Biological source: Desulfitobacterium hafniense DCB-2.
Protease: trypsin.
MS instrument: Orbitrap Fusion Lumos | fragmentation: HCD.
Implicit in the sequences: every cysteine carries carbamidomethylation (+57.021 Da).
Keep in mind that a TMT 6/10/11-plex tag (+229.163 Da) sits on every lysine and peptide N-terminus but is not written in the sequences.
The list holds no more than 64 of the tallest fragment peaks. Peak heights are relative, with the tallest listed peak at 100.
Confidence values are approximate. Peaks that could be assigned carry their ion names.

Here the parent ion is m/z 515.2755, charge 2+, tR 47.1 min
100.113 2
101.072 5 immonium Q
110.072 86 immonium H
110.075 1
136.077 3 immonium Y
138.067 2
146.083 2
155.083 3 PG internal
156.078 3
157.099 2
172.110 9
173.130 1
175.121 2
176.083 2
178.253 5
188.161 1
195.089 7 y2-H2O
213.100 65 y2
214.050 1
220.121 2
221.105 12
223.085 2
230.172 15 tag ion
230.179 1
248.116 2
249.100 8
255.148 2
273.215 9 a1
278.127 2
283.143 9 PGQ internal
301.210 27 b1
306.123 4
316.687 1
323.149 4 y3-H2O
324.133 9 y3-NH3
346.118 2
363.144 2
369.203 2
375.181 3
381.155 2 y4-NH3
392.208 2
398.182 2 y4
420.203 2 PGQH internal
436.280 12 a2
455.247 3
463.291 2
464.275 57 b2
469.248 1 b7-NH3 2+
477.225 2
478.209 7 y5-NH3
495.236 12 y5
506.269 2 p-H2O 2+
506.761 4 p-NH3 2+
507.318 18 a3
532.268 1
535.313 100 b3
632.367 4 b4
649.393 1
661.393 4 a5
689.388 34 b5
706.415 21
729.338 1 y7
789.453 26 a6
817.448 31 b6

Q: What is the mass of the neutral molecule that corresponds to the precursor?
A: Mass (neutral) 1028.536 Da, computed as (m/z − 1.00728) × 2.

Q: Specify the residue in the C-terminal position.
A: Glycine, written G.

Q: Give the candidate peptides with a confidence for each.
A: AYAPGQHG - 99%